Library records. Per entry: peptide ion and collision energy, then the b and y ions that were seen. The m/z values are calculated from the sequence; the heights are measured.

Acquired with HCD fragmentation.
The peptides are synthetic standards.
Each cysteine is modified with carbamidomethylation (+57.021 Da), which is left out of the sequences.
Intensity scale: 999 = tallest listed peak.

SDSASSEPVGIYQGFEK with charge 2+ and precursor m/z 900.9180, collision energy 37
147.113=191 = y1
203.066=724 = b2
276.155=228 = y2
290.098=622 = b3
361.135=186 = b4
423.224=210 = y3
448.167=92 = b5
480.245=846 = y4
535.199=20 = b6
569.301=48 = y10++
608.304=387 = y5
664.242=21 = b7
771.367=999 = y6
884.451=111 = y7
941.473=617 = y8
1040.541=134 = y9
1137.594=906 = y10
1266.636=46 = y11
1353.668=59 = y12
1440.701=39 = y13

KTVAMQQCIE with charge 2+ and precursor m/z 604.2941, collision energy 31
148.060=842 = y1
230.150=93 = b2
261.145=635 = y2
329.218=266 = b3
330.181=155 = b6++
394.210=496 = b7++
400.255=372 = b4
421.175=228 = y3
474.225=450 = b8++
531.296=676 = b5
549.234=101 = y4
659.354=445 = b6
677.292=61 = y5
787.413=634 = b7
808.333=9 = y6
879.370=8 = y7
947.444=999 = b8
1060.528=255 = b9

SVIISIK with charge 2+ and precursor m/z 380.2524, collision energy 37
147.113=926 = y1
187.108=408 = b2
260.197=440 = y2
300.192=24 = b3
347.229=999 = y3
413.276=8 = b4
460.313=403 = y4
573.397=269 = y5
672.465=6 = y6

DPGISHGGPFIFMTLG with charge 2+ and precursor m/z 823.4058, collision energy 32
189.123=99 = y2
213.087=30 = b2
270.108=61 = b3
290.171=79 = y3
383.193=24 = b4
409.693=25 = b9++
421.212=18 = y4
483.227=287 = b10++
539.769=475 = b11++
607.283=39 = b6
613.304=365 = b12++
664.305=54 = b7
678.824=24 = b13++
721.326=87 = b8
729.348=44 = b14++
965.448=454 = b10
1078.532=999 = b11
1225.600=415 = b12
1263.619=12 = y12
1356.641=97 = b13
1457.688=43 = b14

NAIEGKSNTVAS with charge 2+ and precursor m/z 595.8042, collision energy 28
106.050=90 = y1
177.087=581 = y2
186.087=862 = b2
276.155=36 = y3
299.171=999 = b3
377.203=7 = y4
407.706=16 = b8++
428.214=177 = b4
446.722=8 = y9++
458.230=360 = b9++
491.246=12 = y5
503.264=89 = y10++
507.764=104 = b10++
538.783=5 = y11++
543.283=63 = b11++
578.278=42 = y6
613.330=21 = b6
700.362=20 = b7
706.373=28 = y7
763.394=298 = y8
814.405=41 = b8
892.437=698 = y9
915.453=414 = b9
1005.521=320 = y10
1014.521=201 = b10
1076.558=7 = y11
1085.559=10 = b11

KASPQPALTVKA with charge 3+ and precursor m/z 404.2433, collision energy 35
192.616=51 = b4++
200.139=182 = b2
209.637=21 = y4++
218.150=873 = y2
256.645=284 = b5++
266.179=24 = y5++
287.171=672 = b3
305.171=63 = b6++
317.218=248 = y3
340.690=20 = b7++
350.224=330 = y7++
384.224=232 = b4
397.232=20 = b8++
418.266=372 = y4
512.283=999 = b5
531.350=379 = y5
602.387=154 = y6
680.373=77 = b7
699.440=311 = y7
793.457=10 = b8